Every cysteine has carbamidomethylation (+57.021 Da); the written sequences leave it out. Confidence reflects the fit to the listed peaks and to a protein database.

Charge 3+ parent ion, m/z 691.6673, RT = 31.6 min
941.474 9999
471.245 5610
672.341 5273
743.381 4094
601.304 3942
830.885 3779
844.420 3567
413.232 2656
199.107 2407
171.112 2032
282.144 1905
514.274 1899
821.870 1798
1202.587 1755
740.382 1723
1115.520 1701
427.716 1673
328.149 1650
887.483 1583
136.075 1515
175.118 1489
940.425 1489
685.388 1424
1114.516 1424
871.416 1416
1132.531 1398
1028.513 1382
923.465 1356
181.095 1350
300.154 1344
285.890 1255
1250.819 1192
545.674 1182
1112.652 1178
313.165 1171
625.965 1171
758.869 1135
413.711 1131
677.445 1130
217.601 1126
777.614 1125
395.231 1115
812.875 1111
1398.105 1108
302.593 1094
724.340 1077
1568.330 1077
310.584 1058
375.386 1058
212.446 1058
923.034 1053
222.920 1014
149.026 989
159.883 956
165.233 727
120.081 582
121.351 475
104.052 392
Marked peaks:
941.474 y_9
471.245 y_9++
672.341 y_6
743.381 y_7
601.304 y_5
830.885 y_16++
844.420 y_8
413.232 b_4
199.107 b_2
171.112 a_2
282.144 b_3-H2O
514.274 y_4
821.870 y_16-H2O++
1202.587 y_12
740.382 b_7
1115.520 b_11-H2O isotope
328.149 int PET
175.118 y_1
1114.516 b_11-H2O
871.416 b_8
1132.531 b_11
1028.513 y_10
923.465 y_9-H2O
181.095 b_2-H2O
300.154 b_3
413.711 y_8-H2O++
395.231 b_4-H2O
104.052 immonium M
Proposed peptide: TPTLPETMSSSPTAASTTHR (prob. 99%)
PTMs: none; Elemental formula: C85H141N25O33S; Theoretical neutral mass: 2071.9844 Da; Error: -2.1 ppm; Order not fixed by the main ion series: T1-P2, P5-T7, T17-H19

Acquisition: Experimental condition: run type: standard. Fragmentation by HCD. Material: synthetic peptides.